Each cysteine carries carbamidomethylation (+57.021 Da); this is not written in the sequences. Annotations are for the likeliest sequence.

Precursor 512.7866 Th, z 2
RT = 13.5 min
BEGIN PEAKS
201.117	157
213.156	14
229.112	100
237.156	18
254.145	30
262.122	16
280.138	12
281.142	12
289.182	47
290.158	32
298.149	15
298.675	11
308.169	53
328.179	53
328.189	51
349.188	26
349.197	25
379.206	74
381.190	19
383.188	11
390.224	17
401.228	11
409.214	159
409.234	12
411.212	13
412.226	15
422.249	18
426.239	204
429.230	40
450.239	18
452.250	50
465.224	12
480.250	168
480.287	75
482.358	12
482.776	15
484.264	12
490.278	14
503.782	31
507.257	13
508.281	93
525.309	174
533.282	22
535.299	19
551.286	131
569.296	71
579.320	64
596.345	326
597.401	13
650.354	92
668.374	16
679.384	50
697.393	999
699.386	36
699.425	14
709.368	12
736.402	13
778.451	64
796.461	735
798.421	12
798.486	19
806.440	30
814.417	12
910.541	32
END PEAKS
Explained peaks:
ion	m/z
y(7)	697.393
y(8)	796.461
y(6)	596.345
y(4)	426.239
y(5)	525.309
y(4)-NH3	409.214
b(2)	229.112
y(5)-NH3	508.281
int AVHA	379.206
y(6)-NH3	579.320
y(8)-H2O	778.451
int AVH	308.169
b(3)	328.189
y(7)-H2O	679.384
y(3)	289.182
b(4)	429.230
y(6)-NH3(2+)	290.158
precursor-H2O(2+)	503.782
y(7)(2+)	349.197
y(8)-NH3(2+)	390.224
int IV	213.156
b(4)-H2O	411.212
b(7)	736.402
int HAA	280.138
y(6)(2+)	298.675
Sequences that fit:
1) DIVTAVHAAK, probability 0.99
Chemical formula: C45H77N13O14; Calculated mass: 1023.5713 Da; Share of listed intensity explained: 72%; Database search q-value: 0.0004; Neutral mass: 1023.559 Da

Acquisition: Digest: trypsin.